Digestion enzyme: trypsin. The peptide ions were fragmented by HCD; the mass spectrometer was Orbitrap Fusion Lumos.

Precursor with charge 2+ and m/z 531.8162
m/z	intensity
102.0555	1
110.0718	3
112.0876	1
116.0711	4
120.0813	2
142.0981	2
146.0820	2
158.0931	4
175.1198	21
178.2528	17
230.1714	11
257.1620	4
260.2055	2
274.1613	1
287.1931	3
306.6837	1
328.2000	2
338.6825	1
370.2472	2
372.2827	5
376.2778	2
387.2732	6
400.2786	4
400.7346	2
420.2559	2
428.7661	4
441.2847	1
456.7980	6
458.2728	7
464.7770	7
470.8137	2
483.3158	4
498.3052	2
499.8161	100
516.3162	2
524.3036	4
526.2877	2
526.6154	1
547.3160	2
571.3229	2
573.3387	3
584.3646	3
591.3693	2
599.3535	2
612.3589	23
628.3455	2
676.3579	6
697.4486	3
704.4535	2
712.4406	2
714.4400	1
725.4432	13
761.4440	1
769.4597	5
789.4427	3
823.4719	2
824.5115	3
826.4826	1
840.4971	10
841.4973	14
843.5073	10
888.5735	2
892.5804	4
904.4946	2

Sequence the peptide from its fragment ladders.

Charge 2+ and m/z 531.8162 put the neutral mass of the precursor at 1061.618 Da.

y ions read from the C-terminal end; the starting point is water plus a proton (19.018):
y1 175.1198: +156.1020 = R
y3 387.2732: +212.1534 = possibly L/I + V
y4 516.3162: +129.0430 = E
Whole peptide (MH+) minus the last y ion: 546.31 = unidentified residues

b-ion series, N-terminus onward, starting at 1.007 (a proton):
b1 287.1931: +286.1858 = G with the terminal +229.16
b2 400.2786: +113.0855 = L/I
b3 547.3160: +147.0374 = M(+15.99)
b4 676.3579: +129.0419 = E
b5 789.4427: +113.0848 = L/I
From the last b ion up to MH+ less water: 255.17 = possibly R + V

Between the cleavages of b 789.4427 and y 175.1198, by the precursor mass: 99.07 = V

Peptide: (tmt)-GLM(ox)ELVR | calculated mass: 1061.611 Da. Caveat: nothing in these steps tells L from I.

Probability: 99%
Explained peaks: 102.0555 E immonium; 112.0876 R-17 immonium; 158.0931 y1-17; 175.1198 y1; 230.1714 tag ion; 257.1620 y2-17; 287.1931 b1; 370.2472 y3-17; 372.2827 a2; 387.2732 y3; 400.2786 b2; 483.3158 b3-64; 498.3052 y4-18; 499.8161 prec-64^2; 516.3162 y4; 547.3160 b3; 599.3535 y5-64; 612.3589 b4-64; 676.3579 b4; 712.4406 y6-64; 725.4432 b5-64; 761.4440 a5; 789.4427 b5; 824.5115 b6-64